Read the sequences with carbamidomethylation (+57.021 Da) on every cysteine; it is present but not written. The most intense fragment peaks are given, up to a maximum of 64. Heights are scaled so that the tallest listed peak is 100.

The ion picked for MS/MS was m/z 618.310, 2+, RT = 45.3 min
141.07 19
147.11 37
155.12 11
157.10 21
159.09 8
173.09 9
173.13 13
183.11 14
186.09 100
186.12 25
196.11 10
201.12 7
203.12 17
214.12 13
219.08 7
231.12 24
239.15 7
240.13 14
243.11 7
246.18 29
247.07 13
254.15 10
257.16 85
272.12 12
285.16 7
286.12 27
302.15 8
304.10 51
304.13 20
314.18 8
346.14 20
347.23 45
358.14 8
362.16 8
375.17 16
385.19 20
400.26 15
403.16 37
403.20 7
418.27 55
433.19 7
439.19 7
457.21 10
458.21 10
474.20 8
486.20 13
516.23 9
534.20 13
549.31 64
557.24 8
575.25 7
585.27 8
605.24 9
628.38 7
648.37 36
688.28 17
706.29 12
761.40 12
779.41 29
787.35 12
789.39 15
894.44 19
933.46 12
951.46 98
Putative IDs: {"AGGVGDMVMATVK": 0.99}
Molecular formula: C51H90N14O17S2 | Share of listed intensity explained: 71% | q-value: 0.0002 | Source protein: 60S ribosomal protein L23-B (MMYC01_205454, A0A175W000) | Protein positions: 53-65 | Organism: Madurella mycetomatis | Specificity: one end was not made by the enzyme | Order not fixed by the main ion series: A1-G3
Assignments:
y1: 147.11
int GV: 157.10
int AT: 173.09
int TV-28: 173.13
int TV-18: 183.11
b3: 186.09
int TV: 201.12
int MV-28: 203.12
int GGV: 214.12
int DM-28: 219.08
int MV: 231.12
y2: 246.18
int DM: 247.07
a4: 257.16
int VGD: 272.12
b4: 285.16
int VMA: 302.15
int GDM: 304.10
int MAT: 304.13
int DMV: 346.14
y3: 347.23
int MVM: 362.16
y4-18: 400.26
int VMAT: 403.20
y4: 418.27
int MVMA: 433.19
b6-18: 439.19
b6: 457.21
y5: 549.31
y6: 648.37
y7-18: 761.40
y7: 779.41
y8: 894.44
y9-18: 933.46
y9: 951.46

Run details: The specimen is from Madurella mycetomatis. Sample conditions: strain: MM55; material: mycelia; treatment: iron limitation; time: 7 days; medium: iron-deplete yeast nitrogen base with glucose and glutamine, pH 6.5; extract: SDS lysate, FASP tryptic digest. The proteins were cleaved with trypsin. Acquisition: HCD on Q Exactive.